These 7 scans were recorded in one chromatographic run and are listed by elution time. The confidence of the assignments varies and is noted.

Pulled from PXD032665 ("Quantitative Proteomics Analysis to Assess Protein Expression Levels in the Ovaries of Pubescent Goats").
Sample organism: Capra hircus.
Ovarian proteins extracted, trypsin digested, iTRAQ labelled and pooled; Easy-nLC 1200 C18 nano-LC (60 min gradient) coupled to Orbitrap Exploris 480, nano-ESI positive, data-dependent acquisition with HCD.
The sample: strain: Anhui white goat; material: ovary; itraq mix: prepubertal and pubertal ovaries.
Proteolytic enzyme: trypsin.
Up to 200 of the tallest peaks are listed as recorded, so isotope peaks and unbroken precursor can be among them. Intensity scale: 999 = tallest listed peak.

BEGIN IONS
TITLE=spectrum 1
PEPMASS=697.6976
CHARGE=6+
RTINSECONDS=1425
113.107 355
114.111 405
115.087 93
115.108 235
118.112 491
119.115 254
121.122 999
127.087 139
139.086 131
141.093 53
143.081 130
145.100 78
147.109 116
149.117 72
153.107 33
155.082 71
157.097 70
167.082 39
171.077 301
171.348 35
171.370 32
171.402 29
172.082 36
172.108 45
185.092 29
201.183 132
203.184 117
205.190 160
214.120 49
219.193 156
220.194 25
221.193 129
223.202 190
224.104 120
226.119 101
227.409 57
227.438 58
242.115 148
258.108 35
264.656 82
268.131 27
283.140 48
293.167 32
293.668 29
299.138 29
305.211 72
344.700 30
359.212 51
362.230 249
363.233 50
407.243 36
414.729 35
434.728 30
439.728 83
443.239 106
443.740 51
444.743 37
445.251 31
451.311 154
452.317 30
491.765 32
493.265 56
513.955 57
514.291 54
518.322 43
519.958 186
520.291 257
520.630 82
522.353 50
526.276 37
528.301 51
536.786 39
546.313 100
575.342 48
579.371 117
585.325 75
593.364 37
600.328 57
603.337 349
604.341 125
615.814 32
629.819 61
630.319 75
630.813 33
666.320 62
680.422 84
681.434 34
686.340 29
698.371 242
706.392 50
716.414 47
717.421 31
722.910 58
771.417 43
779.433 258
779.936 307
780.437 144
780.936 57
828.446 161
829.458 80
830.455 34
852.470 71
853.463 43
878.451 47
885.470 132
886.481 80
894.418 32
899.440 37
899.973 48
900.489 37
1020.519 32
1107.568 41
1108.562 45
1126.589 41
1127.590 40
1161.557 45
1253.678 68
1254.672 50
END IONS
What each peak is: none made
Candidate sequences: not identified

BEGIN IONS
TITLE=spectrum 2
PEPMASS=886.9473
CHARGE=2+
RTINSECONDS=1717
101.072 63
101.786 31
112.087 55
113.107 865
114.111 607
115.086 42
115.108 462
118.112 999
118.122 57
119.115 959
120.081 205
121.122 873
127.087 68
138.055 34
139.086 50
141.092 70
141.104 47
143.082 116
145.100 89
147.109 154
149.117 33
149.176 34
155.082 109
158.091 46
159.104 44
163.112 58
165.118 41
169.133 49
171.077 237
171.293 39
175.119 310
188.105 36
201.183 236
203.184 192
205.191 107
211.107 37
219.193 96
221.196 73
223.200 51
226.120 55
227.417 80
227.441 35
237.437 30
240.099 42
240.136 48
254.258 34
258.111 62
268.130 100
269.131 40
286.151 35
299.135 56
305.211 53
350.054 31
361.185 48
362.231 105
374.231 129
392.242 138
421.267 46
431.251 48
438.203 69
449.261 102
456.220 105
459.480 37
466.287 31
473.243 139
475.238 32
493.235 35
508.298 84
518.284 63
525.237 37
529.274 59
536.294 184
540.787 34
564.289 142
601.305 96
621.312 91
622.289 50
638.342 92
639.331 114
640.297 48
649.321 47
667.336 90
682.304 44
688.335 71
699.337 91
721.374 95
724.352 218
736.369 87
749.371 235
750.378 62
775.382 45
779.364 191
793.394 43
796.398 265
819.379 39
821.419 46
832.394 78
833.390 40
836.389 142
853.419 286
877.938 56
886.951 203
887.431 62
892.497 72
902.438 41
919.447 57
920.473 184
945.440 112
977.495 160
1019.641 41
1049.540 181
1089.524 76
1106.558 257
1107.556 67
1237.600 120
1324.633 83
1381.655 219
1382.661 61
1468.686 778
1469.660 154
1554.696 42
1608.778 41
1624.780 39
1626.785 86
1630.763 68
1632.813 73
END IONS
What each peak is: y1 = 175.12 | y3 = 361.19 | y5 = 529.27 | y7 = 699.34 | y8 = 796.40 | y9 = 853.42 | y11 = 1049.54 | y12 = 1106.56 | y13 = 1237.60 | y14 = 1324.63 | y15 = 1381.66 | b1 = 392.24 | b2 = 449.26 | b3 = 536.29 | b4 = 667.34 | b5 = 724.35 | b6 = 821.42 | b7 = 920.47 | b8 = 977.50 | y1-17 = 158.09 | y2-18 = 286.15 | y7-17 = 682.30 | y8-17 = 779.36 | y9-17 = 836.39 | y12-17 = 1089.52 | b2-18 = 431.25 | b3-18 = 518.28 | b4-18 = 649.32 | a2 = 421.27 | a3 = 508.30 | p-18(2+) = 877.94 | p(2+) = 886.95 | internal GPA = 226.12 | internal AGE-18 = 240.10 | internal AGE = 258.11 | internal GPP(ox) = 268.13 | Imm-R-17 = 112.09 | tag ion = 305.21 | reporter ion = 113.11 | reporter ion = 114.11 | reporter ion = 115.11 | reporter ion = 118.11 | reporter ion = 118.12 | reporter ion = 119.12 | reporter ion = 121.12 | internal GPP(ox) iso1 = 269.13 | y12 iso1 = 1107.56 | y15 iso1 = 1382.66
Candidate sequences:
  (itraq8)-SGSMGPVGPP(ox)GPAGER	more likely than not, 70%

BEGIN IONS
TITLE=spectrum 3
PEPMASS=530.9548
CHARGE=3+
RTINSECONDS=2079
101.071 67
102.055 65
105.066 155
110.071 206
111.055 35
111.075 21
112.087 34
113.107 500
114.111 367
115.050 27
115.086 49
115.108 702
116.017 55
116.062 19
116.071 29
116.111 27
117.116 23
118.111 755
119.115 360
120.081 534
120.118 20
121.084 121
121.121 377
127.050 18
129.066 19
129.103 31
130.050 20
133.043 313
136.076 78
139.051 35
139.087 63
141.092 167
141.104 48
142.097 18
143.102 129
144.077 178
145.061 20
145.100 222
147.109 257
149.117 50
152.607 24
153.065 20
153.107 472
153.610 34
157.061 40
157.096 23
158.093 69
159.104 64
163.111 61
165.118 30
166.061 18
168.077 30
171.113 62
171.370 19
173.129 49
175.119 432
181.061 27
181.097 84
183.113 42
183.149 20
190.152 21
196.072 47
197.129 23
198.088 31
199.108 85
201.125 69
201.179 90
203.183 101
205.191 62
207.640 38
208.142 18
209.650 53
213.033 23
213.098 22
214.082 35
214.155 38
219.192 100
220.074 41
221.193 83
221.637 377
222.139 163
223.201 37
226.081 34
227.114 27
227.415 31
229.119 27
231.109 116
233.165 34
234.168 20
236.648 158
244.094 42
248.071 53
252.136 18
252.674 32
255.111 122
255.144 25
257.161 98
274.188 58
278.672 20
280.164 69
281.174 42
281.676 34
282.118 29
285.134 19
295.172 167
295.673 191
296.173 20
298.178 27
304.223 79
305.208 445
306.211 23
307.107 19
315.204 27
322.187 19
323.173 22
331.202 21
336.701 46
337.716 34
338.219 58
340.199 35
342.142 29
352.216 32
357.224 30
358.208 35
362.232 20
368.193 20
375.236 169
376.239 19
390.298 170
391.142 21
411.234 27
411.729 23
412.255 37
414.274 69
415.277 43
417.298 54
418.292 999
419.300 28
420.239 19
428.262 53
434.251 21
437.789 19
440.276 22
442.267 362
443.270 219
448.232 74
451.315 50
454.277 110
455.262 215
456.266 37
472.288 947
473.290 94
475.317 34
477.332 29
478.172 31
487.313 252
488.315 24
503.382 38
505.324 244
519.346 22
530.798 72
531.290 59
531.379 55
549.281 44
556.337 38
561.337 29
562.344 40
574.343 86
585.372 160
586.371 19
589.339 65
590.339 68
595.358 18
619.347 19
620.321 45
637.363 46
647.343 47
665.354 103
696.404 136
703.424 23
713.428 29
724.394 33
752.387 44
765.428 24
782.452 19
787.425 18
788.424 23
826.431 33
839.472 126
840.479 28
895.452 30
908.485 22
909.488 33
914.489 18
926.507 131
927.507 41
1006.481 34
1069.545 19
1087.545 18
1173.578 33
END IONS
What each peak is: y1 = 175.12 | y2 = 274.19 | y3 = 375.24 | y4 = 472.29 | y4(2+) = 236.65 | y5 = 585.37 | y6 = 713.43 | y6(2+) = 357.22 | y7 = 782.45 | y8 = 839.47 | y8(2+) = 420.24 | y9 = 926.51 | y11 = 1173.58 | b1 = 418.29 | b2 = 505.32 | b3 = 665.35 | b4 = 752.39 | b7 = 1006.48 | y1-17 = 158.09 | y2-17 = 257.16 | y3-17 = 358.21 | y4-18 = 454.28 | y4-17 = 455.26 | y6-17 = 696.40 | y7-17 = 765.43 | y8-18(2+) = 411.23 | y8-17(2+) = 411.73 | y9-18 = 908.49 | y9-17 = 909.49 | b2-18 = 487.31 | b3-18 = 647.34 | a1 = 390.30 | a2 = 477.33 | a3 = 637.36 | a4 = 724.39 | internal GS(-h2o) = 127.05 | internal SG = 145.06 | internal PT-28 = 171.11 | internal TV-28 = 173.13 | internal PT-18 = 181.10 | internal TV-18 = 183.11 | internal SGS(-h2o)-18 = 196.07 | internal S(-h2o)Q = 198.09 | internal PT = 199.11 | internal TV = 201.13 | internal SGS(-h2o) = 214.08 | internal SC(cam)-28 = 220.07 | internal SC(cam) = 248.07 | internal GS(-h2o)Q = 255.11 | internal PTV-18 = 280.16 | internal PTV = 298.18 | internal SGS(-h2o)Q = 342.14 | internal GS(-h2o)QL = 368.19 | Imm-Q = 101.07 | Imm-R-17 = 112.09 | Imm-C(cam) = 133.04 | reporter ion = 113.11 | reporter ion = 114.11 | reporter ion = 115.11 | reporter ion = 116.11 | reporter ion = 117.12 | reporter ion = 118.11 | reporter ion = 119.12 | reporter ion = 120.12 | reporter ion = 121.12 | y3 iso1 = 376.24 | y4-17 iso1 = 456.27 | y4 iso1 = 473.29 | b2-18 iso1 = 488.32 | y5 iso1 = 586.37 | y8 iso1 = 840.48 | y9 iso1 = 927.51
Candidate sequences:
  (itraq8)-ISC(cam)SGS(-h2o)QLPTVR	highly likely, 85%
Calculated monoisotopic mass: 1589.8502 Da
Precursor mass error: -4.8 ppm
Intensity explained: 53%
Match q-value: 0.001

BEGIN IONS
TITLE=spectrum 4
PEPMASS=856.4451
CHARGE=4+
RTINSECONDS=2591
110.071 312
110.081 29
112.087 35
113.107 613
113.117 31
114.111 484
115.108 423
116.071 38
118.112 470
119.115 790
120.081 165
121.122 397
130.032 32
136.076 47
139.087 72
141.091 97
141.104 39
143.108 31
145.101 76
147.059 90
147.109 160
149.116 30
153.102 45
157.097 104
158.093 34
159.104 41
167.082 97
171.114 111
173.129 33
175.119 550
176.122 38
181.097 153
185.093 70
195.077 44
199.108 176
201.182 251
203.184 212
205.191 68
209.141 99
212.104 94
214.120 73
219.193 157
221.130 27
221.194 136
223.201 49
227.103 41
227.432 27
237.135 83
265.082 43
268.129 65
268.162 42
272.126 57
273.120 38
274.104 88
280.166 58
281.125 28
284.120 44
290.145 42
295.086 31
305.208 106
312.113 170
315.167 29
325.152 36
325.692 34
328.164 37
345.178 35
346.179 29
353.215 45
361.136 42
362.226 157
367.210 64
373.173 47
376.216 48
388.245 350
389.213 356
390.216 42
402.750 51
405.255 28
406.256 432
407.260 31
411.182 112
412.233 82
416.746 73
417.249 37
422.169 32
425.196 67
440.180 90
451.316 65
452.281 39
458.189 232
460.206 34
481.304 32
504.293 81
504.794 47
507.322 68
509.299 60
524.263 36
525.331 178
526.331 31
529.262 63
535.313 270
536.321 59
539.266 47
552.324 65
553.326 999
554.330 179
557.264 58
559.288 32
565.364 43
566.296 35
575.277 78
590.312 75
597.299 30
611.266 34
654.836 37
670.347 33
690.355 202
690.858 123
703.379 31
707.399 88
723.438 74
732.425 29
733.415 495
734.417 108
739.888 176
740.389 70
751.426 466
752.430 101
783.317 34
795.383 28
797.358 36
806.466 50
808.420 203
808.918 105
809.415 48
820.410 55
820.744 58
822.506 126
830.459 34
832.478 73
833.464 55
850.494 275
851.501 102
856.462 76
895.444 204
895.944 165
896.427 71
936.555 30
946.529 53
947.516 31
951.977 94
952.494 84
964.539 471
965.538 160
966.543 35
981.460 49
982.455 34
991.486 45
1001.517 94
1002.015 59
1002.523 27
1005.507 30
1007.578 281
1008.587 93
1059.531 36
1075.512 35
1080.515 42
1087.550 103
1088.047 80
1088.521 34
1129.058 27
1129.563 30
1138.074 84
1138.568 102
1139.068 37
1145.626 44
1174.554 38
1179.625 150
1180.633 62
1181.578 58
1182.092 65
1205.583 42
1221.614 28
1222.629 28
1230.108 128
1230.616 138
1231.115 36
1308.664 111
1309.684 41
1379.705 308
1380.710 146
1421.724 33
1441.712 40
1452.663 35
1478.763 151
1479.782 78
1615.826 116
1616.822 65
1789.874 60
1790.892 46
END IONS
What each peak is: y1 = 175.12 | y2 = 290.15 | y3 = 389.21 | y5 = 575.28 | y6 = 1007.58 | y6(2+) = 504.29 | y8 = 1179.63 | y8(2+) = 590.31 | y9 = 1308.66 | y9(2+) = 654.84 | y10 = 1379.71 | y10(2+) = 690.36 | y11 = 1478.76 | y11(2+) = 739.89 | y12 = 1615.83 | y12(2+) = 808.42 | y13 = 1789.87 | y13(2+) = 895.44 | y13(3+) = 597.30 | y14(2+) = 951.98 | y15(2+) = 1001.52 | y17(2+) = 1087.55 | y18(2+) = 1138.07 | y19(2+) = 1181.58 | y20(2+) = 1230.11 | y20(3+) = 820.41 | b1 = 406.26 | b2 = 553.33 | b4 = 751.43 | b5 = 850.49 | b6 = 964.54 | b11 = 1421.72 | y1-17 = 158.09 | y2-17 = 273.12 | y5-18 = 557.26 | y18-18(2+) = 1129.06 | b2-18 = 535.31 | b4-18 = 733.42 | b5-18 = 832.48 | b6-18 = 946.53 | b6-17 = 947.52 | a2 = 525.33 | a5 = 822.51 | internal PS-28 = 157.10 | internal PS-18 = 167.08 | internal VA = 171.11 | internal PT-18 = 181.10 | internal PS = 185.09 | internal PT = 199.11 | internal HV-28 = 209.14 | internal NP = 212.10 | internal VN = 214.12 | internal HV = 237.14 | internal GDV = 272.13 | internal TGD = 274.10 | internal C(pam)H = 312.11 | internal TVN = 315.17 | internal STGD = 361.14 | internal TGDV = 373.17 | internal C(pam)HV = 411.18 | internal IC(pam)H = 425.20 | internal PSTGD = 458.19 | internal VIC(pam)H = 524.26 | Imm-H = 110.07 | Imm-R-17 = 112.09 | reporter ion = 113.11 | reporter ion = 113.12 | reporter ion = 114.11 | reporter ion = 115.11 | reporter ion = 118.11 | reporter ion = 119.12 | reporter ion = 121.12 | y1 iso1 = 176.12 | y3 iso1 = 390.22 | b1 iso1 = 407.26 | y6(2+) iso1 = 504.79 | a2 iso1 = 526.33 | b2-18 iso1 = 536.32 | b2 iso1 = 554.33 | y10(2+) iso1 = 690.86 | b4-18 iso1 = 734.42 | y11(2+) iso1 = 740.39 | b4 iso1 = 752.43 | y12(2+) iso1 = 808.92 | y12(2+) iso2 = 809.42 | y20(3+) iso1 = 820.74 | b5 iso1 = 851.50 | y13(2+) iso1 = 895.94 | b6 iso1 = 965.54 | b6 iso2 = 966.54 | y15(2+) iso1 = 1002.02 | y15(2+) iso2 = 1002.52 | y6 iso1 = 1008.59 | y17(2+) iso1 = 1088.05 | y18-18(2+) iso1 = 1129.56 | y18(2+) iso1 = 1138.57 | y18(2+) iso2 = 1139.07 | y8 iso1 = 1180.63 | y20(2+) iso1 = 1230.62 | y20(2+) iso2 = 1231.12 | y10 iso1 = 1380.71 | y12 iso1 = 1616.82 | y13 iso1 = 1790.89
Candidate sequences:
  (itraq8)-TFPTVNPSTGDVIC(pam)HVAEGDK(itraq8)ADVDR	highly likely, 90%
Calculated monoisotopic mass: 3421.7397 Da
Precursor mass error: +3.4 ppm
Intensity explained: 73%
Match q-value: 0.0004

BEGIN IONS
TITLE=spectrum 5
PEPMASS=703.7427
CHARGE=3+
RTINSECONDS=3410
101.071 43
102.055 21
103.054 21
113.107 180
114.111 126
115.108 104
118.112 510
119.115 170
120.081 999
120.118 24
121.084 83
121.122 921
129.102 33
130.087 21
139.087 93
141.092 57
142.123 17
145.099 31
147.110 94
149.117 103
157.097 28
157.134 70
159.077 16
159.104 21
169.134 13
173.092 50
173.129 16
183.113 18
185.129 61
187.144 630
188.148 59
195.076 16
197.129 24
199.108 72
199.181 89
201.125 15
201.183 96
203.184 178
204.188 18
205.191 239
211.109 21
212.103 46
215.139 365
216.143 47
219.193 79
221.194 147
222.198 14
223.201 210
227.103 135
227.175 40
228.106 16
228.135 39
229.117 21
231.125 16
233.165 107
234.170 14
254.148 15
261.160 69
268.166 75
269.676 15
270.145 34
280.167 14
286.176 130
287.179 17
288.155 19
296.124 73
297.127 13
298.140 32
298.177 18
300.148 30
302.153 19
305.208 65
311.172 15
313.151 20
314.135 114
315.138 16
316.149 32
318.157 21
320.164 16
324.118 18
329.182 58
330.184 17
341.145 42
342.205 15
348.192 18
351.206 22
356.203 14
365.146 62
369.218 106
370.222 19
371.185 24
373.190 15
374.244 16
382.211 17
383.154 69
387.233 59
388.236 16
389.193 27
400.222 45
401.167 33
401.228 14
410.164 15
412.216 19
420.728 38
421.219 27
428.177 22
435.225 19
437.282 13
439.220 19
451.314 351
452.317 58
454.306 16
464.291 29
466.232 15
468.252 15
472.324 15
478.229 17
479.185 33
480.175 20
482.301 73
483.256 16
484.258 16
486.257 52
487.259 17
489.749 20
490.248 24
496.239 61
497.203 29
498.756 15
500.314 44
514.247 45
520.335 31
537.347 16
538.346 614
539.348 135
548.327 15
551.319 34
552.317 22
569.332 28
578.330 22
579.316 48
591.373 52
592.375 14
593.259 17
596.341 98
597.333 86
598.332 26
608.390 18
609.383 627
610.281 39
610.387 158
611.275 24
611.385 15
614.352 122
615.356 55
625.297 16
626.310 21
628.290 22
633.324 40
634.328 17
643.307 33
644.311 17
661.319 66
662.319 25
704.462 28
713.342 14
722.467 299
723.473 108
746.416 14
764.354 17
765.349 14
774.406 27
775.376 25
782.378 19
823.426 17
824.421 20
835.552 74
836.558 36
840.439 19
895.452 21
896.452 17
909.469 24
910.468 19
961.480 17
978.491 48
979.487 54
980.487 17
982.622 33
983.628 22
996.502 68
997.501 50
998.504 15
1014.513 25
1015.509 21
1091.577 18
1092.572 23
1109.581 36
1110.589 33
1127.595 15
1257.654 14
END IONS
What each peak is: y1 = 451.31 | y2 = 538.35 | y2(2+) = 269.68 | y3 = 609.38 | y4 = 722.47 | y5 = 835.55 | y6 = 982.62 | b2 = 215.14 | b3 = 286.18 | b5 = 500.31 | b6 = 614.35 | b8 = 840.44 | b10 = 1014.51 | b11 = 1127.60 | y2-18 = 520.34 | y3-18 = 591.37 | y4-18 = 704.46 | b2-18 = 197.13 | b3-18 = 268.17 | b4-18 = 369.22 | b5-18 = 482.30 | b6-18 = 596.34 | b6-17 = 597.33 | b8-17 = 823.43 | b9-18 = 909.47 | b10-18 = 996.50 | b11-18 = 1109.58 | b12-17 = 1257.65 | a2 = 187.14 | internal LA-28 = 157.13 | internal AS = 159.08 | internal AT = 173.09 | internal SL-28 = 173.13 | internal SL-18 = 183.11 | internal LA = 185.13 | internal PE-28 = 199.11 | internal II-28 = 199.18 | internal SL = 201.13 | internal NP = 212.10 | internal PE = 227.10 | internal II = 227.18 | internal LN = 228.14 | internal LF-28 = 233.17 | internal LF = 261.16 | internal SSL-18 = 270.15 | internal SSL = 288.16 | internal PES-18 = 296.12 | internal TLN-18 = 311.17 | internal PES = 314.14 | internal TLN = 329.18 | internal NPE = 341.15 | internal SLF = 348.19 | internal LFI = 374.24 | internal PESS = 401.17 | internal NPES = 428.18 | internal SSLF = 435.23 | internal PESSL = 514.25 | internal PESSLF = 661.32 | Imm-E = 102.06 | reporter ion = 113.11 | reporter ion = 114.11 | reporter ion = 115.11 | reporter ion = 118.11 | reporter ion = 119.12 | reporter ion = 120.12 | reporter ion = 121.12 | a2 iso1 = 188.15 | b2 iso1 = 216.14 | internal PE iso1 = 228.11 | internal LF-28 iso1 = 234.17 | b3 iso1 = 287.18 | internal PES-18 iso1 = 297.13 | internal PES iso1 = 315.14 | internal TLN iso1 = 330.18 | b4-18 iso1 = 370.22 | y1 iso1 = 452.32 | y2 iso1 = 539.35 | y3-18 iso1 = 592.38 | b6-17 iso1 = 598.33 | y3 iso1 = 610.39 | y3 iso2 = 611.39 | b6 iso1 = 615.36 | internal PESSLF iso1 = 662.32 | y4 iso1 = 723.47 | y5 iso1 = 836.56 | b9-18 iso1 = 910.47 | y6 iso1 = 983.63 | b10-18 iso1 = 997.50 | b10-18 iso2 = 998.50 | b10 iso1 = 1015.51 | b11-18 iso1 = 1110.59
Candidate sequences:
  TLATLNPESSLFIIASK(itraq8)	almost certain, 99%
Calculated monoisotopic mass: 2108.2036 Da
Precursor mass error: +1.3 ppm
Intensity explained: 64%
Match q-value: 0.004

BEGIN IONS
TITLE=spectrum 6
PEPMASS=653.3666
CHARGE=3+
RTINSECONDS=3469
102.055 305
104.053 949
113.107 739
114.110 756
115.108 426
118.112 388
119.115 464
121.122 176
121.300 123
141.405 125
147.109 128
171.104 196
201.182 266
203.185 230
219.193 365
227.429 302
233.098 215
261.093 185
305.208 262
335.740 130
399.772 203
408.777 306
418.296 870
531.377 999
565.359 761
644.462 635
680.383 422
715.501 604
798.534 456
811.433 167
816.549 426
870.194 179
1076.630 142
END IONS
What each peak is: y3 = 565.36 | y4 = 680.38 | y5 = 811.43 | b1 = 418.30 | b2 = 531.38 | b3 = 644.46 | b4 = 715.50 | b5 = 816.55 | b7 = 1076.63 | b5-18 = 798.53 | Imm-E = 102.06 | Imm-M = 104.05 | reporter ion = 113.11 | reporter ion = 114.11 | reporter ion = 115.11 | reporter ion = 118.11 | reporter ion = 119.12 | reporter ion = 121.12
Candidate sequences:
  (itraq8)-LLLATMEAMN(deam)GGK(itraq8)	highly likely, 90%
Calculated monoisotopic mass: 1957.0838 Da
Precursor mass error: -3.0 ppm
Intensity explained: 75%

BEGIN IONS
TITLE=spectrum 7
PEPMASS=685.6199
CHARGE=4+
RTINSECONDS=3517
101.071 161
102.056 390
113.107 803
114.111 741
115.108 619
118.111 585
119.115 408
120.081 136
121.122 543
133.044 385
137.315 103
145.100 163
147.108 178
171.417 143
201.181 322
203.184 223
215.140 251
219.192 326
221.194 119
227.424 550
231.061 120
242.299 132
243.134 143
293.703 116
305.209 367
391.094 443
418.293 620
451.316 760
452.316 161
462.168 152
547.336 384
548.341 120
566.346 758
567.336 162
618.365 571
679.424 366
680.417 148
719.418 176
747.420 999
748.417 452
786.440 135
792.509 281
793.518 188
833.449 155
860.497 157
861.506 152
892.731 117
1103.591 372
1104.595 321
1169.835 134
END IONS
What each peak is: y1 = 451.32 | y2 = 566.35 | y3 = 679.42 | y4 = 792.51 | b1 = 418.29 | b2 = 547.34 | b3 = 618.37 | b4 = 747.42 | b5 = 860.50 | b7 = 1103.59 | a4 = 719.42 | internal EL-28 = 215.14 | internal EL = 243.13 | Imm-Q = 101.07 | Imm-E = 102.06 | Imm-C(cam) = 133.04 | tag ion = 305.21 | reporter ion = 113.11 | reporter ion = 114.11 | reporter ion = 115.11 | reporter ion = 118.11 | reporter ion = 119.12 | reporter ion = 121.12 | y1 iso1 = 452.32 | b2 iso1 = 548.34 | b4 iso1 = 748.42 | y4 iso1 = 793.52 | b5 iso1 = 861.51 | b7 iso1 = 1104.60
Candidate sequences:
  (itraq8)-IEAELQDIC(cam)NDVLELLDK(itraq8) at M+1	about even, 55%
  (itraq8)-IEAELQDIC(cam)N(deam)DVLELLDK(itraq8)	about even, 40%
A deamidated peptide is hard to tell from a heavier isotope of the unmodified one.